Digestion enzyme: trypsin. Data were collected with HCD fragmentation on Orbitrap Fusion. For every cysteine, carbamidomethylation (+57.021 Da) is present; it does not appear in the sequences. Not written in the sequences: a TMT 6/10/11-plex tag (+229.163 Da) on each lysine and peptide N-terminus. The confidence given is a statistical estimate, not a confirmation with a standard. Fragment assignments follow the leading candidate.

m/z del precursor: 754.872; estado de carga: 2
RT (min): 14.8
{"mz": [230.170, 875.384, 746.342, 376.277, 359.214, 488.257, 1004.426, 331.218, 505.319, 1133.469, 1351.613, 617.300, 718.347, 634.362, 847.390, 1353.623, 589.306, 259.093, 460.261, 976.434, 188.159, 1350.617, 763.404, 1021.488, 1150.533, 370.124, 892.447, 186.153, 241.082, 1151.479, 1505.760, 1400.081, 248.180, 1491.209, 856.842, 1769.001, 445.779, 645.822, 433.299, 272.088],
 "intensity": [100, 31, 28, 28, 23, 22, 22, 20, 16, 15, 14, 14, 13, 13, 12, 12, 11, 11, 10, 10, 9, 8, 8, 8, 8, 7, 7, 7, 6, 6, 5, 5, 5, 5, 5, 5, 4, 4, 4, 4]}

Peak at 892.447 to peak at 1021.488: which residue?
The separation is 129.041, consistent with glutamate (E) at residue mass 129.043.

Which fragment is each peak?
intact tag	230.170
b5+	875.384
b4+	746.342
y1+	376.277
b1+	359.214
b2+	488.257
b6+	1004.426
a1+	331.218
y2+	505.319
b7+	1133.469
b3+	617.300
a4+	718.347
y3+	634.362
a5+	847.390
a3+	589.306
EE internal	259.093
a2+	460.261
a6+	976.434
y4+	763.404
y6+	1021.488
y7+	1150.533
y5+	892.447
EE-H2O internal	241.082

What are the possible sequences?
EEEEEEEK, probability 99%

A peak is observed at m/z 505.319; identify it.
Peak at m/z 505.319, assigned y2+: the last 2 residues (EK), charge 1+.